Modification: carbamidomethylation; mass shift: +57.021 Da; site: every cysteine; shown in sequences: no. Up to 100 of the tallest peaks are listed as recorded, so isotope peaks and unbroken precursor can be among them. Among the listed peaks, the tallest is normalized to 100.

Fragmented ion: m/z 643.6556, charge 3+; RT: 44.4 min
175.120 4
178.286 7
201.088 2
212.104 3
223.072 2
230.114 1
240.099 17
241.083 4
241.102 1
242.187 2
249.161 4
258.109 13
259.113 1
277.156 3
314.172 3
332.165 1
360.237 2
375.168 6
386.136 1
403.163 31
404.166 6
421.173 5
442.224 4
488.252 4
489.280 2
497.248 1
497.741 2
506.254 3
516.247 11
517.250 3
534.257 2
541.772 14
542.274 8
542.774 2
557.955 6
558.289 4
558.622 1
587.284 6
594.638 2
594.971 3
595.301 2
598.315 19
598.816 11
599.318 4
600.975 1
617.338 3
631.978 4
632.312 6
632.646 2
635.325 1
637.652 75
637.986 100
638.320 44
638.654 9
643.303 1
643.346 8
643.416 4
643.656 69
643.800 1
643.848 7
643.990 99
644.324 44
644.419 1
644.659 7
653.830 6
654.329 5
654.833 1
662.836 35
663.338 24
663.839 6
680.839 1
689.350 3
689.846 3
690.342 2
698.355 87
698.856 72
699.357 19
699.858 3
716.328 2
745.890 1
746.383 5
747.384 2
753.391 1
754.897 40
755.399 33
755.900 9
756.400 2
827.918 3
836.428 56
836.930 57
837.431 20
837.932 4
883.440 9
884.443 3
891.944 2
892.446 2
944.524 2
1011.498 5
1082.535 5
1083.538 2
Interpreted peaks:
y(1) +R	175.120
y(3) +GK	360.237
y(4) +E	489.280
y(5) +Q	617.338
y(6) +E	746.383
y(7) +H	883.440
y(7)²⁺	442.224
y(8) +Q	1011.498
y(8)²⁺	506.254
y(9) +A	1082.535
y(9)²⁺	541.772
y(10)²⁺ +L	598.315
y(11)²⁺ +E	662.836
y(12)²⁺ +A	698.355
y(13)²⁺ +L	754.897
y(14)²⁺ +Y	836.428
y(14)³⁺	557.955
b(2) +EQ	258.109
b(3) +Y	421.173
b(4) +L	534.257
y(8)-H2O²⁺	497.248
y(8)-NH3²⁺	497.741
y(11)-H2O²⁺	653.830
y(12)-H2O²⁺	689.350
y(12)-NH3²⁺	689.846
y(13)-H2O²⁺	745.890
y(14)-NH3²⁺	827.918
y(15)-NH3²⁺	891.944
b(2)-H2O	240.099
b(2)-NH3	241.083
b(3)-H2O	403.163
b(4)-H2O	516.247
b(5)-H2O	587.284
b(6)-H2O	716.328
a(2)	230.114
parent-H2O³⁺	637.652
parent-NH3³⁺	637.986
parent³⁺	643.656
internal-AE	201.088
internal-YL-CO	249.161
internal-YL	277.156
internal-LAE	314.172
b(2)-H2O M+1	241.102
b(2) M+1	259.113
b(3)-H2O M+1	404.166
b(4)-H2O M+1	517.250
y(9)²⁺ M+1	542.274
y(9)²⁺ M+2	542.774
y(14)³⁺ M+1	558.289
y(14)³⁺ M+2	558.622
y(10)²⁺ M+1	598.816
y(10)²⁺ M+2	599.318
parent-NH3³⁺ M+1	638.320
parent-NH3³⁺ M+2	638.654
parent³⁺ M+1	643.990
parent³⁺ M+2	644.324
parent³⁺ M+3	644.659
y(11)-H2O²⁺ M+1	654.329
y(11)-H2O²⁺ M+2	654.833
y(11)²⁺ M+1	663.338
y(11)²⁺ M+2	663.839
y(12)-NH3²⁺ M+1	690.342
y(12)²⁺ M+1	698.856
y(12)²⁺ M+2	699.357
y(12)²⁺ M+3	699.858
y(6) M+1	747.384
y(13)²⁺ M+1	755.399
y(13)²⁺ M+2	755.900
y(13)²⁺ M+3	756.400
y(14)²⁺ M+1	836.930
y(14)²⁺ M+2	837.431
y(14)²⁺ M+3	837.932
y(7) M+1	884.443
y(15)-NH3²⁺ M+1	892.446
y(9) M+1	1083.538
Sequence: EQYLAELAQHEQEGKR, probability 99%
Mods: none | Calculated monoisotopic mass: 1927.9388 Da | Explained intensity: 94% | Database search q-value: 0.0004 | Protein match: Uncharacterized protein YeaO (yeaO, P76243) | Residues: 66-81 | Taxon: Escherichia coli | Order taken from the database: E1-Q2, G14-K15

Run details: Sample source (organism): Escherichia coli. Sample details: fraction: peptide SEC fraction 11. Digested with trypsin. Mass spectrometer Orbitrap Fusion Lumos, fragmentation HCD.